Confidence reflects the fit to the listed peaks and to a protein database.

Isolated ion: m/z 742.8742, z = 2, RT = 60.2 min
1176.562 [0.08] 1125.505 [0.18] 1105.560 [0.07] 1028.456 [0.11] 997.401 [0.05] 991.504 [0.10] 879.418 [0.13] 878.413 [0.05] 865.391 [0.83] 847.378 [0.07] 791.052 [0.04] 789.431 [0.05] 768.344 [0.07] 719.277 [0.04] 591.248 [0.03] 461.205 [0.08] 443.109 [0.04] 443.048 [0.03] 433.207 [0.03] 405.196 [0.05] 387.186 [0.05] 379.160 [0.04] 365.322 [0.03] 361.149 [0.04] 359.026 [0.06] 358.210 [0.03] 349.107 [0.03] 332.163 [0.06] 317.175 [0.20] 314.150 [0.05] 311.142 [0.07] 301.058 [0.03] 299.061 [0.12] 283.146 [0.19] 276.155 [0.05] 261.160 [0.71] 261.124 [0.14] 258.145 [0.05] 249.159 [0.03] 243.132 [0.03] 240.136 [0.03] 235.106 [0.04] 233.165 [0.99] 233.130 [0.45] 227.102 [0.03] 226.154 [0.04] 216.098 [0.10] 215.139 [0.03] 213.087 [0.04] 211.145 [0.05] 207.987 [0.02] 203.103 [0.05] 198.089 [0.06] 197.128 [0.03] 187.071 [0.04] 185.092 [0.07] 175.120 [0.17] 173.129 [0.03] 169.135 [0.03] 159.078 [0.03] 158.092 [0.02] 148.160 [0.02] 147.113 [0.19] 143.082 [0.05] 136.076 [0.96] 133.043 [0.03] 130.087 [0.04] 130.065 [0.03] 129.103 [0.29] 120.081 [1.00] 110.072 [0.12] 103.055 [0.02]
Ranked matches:
  LFVPYPSFEEEK (99%)
Modified residues: none | Monoisotopic mass: 1483.7235 Da | Mass error: +7.0 ppm | Matched intensity: 72% | From protein: AAA family ATPase (FUT82_11425, A0A0B7GT59) | Location: 172-183
Fragment annotation:
m/z 120.081: F immonium
m/z 129.103: y1-H2O
m/z 130.087: y1-NH3
m/z 136.076: Y immonium
m/z 147.113: y1
m/z 169.135: int(VP-CO)
m/z 185.092: int(PS)
m/z 197.128: int(VP)
m/z 233.130: int(PY-CO)
m/z 233.165: a2
m/z 235.106: int(SF)
m/z 258.145: y2-H2O
m/z 261.124: int(PY)
m/z 261.160: b2
m/z 276.155: y2
m/z 314.150: int(PSF-H2O)
m/z 332.163: int(PSF)
m/z 387.186: y3-H2O
m/z 405.196: y3
m/z 433.207: y7^2
m/z 461.205: int(PSFE)
m/z 768.344: y6
m/z 847.378: y7-H2O
m/z 865.391: y7
m/z 1028.456: y8
m/z 1125.505: y9

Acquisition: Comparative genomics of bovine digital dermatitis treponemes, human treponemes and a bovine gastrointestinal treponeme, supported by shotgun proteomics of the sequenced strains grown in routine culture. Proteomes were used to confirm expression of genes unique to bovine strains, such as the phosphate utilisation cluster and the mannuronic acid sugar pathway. Sample conditions: material: cell pellet. Proteins were subjected to digestion with trypsin. The measurements were made on Q Exactive.